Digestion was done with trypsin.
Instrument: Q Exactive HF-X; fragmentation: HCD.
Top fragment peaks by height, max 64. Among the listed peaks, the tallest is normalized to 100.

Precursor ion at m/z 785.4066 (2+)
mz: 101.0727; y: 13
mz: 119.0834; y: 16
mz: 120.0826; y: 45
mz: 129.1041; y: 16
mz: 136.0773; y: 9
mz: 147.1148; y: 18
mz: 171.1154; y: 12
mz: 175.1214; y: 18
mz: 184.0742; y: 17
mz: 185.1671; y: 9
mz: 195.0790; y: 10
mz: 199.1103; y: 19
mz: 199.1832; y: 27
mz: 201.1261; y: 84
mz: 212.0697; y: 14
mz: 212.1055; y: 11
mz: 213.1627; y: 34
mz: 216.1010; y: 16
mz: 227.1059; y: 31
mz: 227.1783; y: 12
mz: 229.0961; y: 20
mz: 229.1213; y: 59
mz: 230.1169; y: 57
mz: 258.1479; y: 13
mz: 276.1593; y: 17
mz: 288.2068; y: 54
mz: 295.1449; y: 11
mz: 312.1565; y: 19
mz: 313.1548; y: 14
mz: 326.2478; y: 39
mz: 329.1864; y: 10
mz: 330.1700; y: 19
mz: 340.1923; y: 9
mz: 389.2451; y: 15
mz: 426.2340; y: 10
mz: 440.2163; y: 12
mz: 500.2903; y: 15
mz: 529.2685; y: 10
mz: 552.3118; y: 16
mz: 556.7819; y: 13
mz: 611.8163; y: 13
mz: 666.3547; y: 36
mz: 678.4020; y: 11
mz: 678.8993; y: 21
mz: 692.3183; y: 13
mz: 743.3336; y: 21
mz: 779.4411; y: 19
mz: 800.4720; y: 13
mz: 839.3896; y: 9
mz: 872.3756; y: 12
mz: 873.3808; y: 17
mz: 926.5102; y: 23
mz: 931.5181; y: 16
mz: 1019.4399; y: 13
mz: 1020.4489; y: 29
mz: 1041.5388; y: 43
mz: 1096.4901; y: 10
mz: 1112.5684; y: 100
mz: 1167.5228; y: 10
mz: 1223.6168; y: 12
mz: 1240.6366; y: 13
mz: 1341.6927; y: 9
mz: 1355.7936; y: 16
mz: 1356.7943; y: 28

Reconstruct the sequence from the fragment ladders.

The neutral mass calculated from the precursor m/z 785.4066 and charge 2+ is 1568.799 Da.

Reading from the C-terminal end, the y series starts at water plus a proton (19.018):
y1 147.1148: +128.0970 = K
y2 276.1593: +129.0445 = E
y3 389.2451: +113.0858 = L/I
y4 552.3118: +163.0667 = Y
y5 666.3547: +114.0429 = N
y6 779.4411: +113.0864 = L/I
y7 926.5102: +147.0691 = F
y8 1041.5388: +115.0286 = D
y9 1112.5684: +71.0296 = A
y10 1240.6366: +128.0682 = Q
y11 1341.6927: +101.0561 = T
Step from the last y ion to MH+: 228.11 = a gap (could be D + L/I, or E + V, or M + P, in either order)

From the N-terminus, the b series, with one proton (1.007) as its origin:
b2 229.1213: +228.1140 = a gap (could be D + L/I, or E + V, in either order)
b3 330.1700: +101.0487 = T
b5 529.2685: +199.0985 = a gap (could be A + Q, in either order)

These steps get as far as [228.1140]TQADFLNYLEK, leaving the gaps open. Mass does not tell L from I, so L stands for either.

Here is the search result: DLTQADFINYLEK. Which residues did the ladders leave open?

DL accounts for the 228.1140 gap (calc. 228.111).
Total: 1568.772 Da calculated, 1568.799 Da from the precursor.

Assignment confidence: 0.99
Fragment annotation:
1112.57  y9
201.13  a2
229.12  b2
230.12  TQ internal
120.08  imm F
1041.54  y8
666.35  y5
926.51  y7
779.44  y6
330.17  b3
312.16  b3-H2O
147.11  y1
276.16  y2
129.10  y1-H2O
552.31  y4
389.25  y3
258.15  y2-H2O
1240.64  y10
101.07  imm Q
611.82  y10-H2O^2
1223.62  y10-NH3
440.22  b4-H2O
212.11  TQ-H2O internal
529.27  b5
1341.69  y11
136.08  imm Y